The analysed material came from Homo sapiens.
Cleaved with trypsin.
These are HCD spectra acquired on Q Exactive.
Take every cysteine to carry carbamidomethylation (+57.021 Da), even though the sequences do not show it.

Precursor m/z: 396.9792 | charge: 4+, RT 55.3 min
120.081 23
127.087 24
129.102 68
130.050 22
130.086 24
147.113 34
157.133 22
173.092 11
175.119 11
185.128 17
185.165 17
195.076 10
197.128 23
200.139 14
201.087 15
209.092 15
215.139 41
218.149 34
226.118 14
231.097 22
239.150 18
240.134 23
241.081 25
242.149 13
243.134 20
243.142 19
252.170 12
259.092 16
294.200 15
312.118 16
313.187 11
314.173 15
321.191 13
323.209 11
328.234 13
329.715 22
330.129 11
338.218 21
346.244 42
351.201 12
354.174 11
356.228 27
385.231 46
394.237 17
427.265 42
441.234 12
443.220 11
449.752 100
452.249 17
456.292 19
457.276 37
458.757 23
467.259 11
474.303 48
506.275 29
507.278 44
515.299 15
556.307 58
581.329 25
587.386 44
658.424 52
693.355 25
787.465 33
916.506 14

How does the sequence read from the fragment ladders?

Since the precursor at m/z 396.9792 has charge 4+, its neutral mass is 1583.888 Da.

Series: y; read from: C-terminus; start: water plus a proton (19.018):
y1 147.113: +128.095 = K
y2 218.149: +71.036 = A
y3 346.244: +128.095 = K
y4 474.303: +128.059 = Q
y5 587.386: +113.083 = L/I
y6 658.424: +71.038 = A
y7 787.465: +129.041 = E
y8 916.506: +129.041 = E
MH+ - last y ion: 668.39 = a gap, not read here

b ladder, starting at 1.007 for a proton, read from the N-terminus:
b2 243.142: +242.135 = a gap that fits E + L/I, or K + N (order open)
b3 356.228: +113.086 = L/I
b4 427.265: +71.037 = A
b5 556.307: +129.042 = E

Given the precursor mass, the b ion at 556.307 and the y ion at 916.506 break bonds that are 113.09 apart: L/I

Together the steps give <gap 242.135>LAELEEALQKAK, with each open stretch written as its mass. L = Leu or Ile.

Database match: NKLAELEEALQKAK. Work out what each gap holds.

NK accounts for the 242.135 gap (calc. 242.138).
The peptide's calculated mass is 1583.888 Da.

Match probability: 0.99
Peak identities:
ion	m/z
y1-H2O	129.102
y1-NH3	130.086
y1	147.113
LA-CO internal	157.133
AE-CO internal	173.092
LA internal	185.128
y2-H2O	200.139
AE internal	201.087
EL-CO internal	215.139
y2	218.149
b2-NH3	226.118
EE-CO internal	231.097
EE-H2O internal	241.081
LQ internal	242.149
EL internal	243.134
b2	243.142
EE internal	259.092
y5++	294.200
EEA-H2O internal	312.118
ALQ internal	313.187
LAE internal	314.173
a3	328.234
y6++	329.715
EEA internal	330.129
b3-H2O	338.218
y3	346.244
b3	356.228
y7-H2O++	385.231
y7++	394.237
b4	427.265
y8-H2O++	449.752
y4-H2O	456.292
y4-NH3	457.276
y8++	458.757
y4	474.303
y9++	515.299
b5	556.307
y5	587.386
y6	658.424
y7	787.465
y8	916.506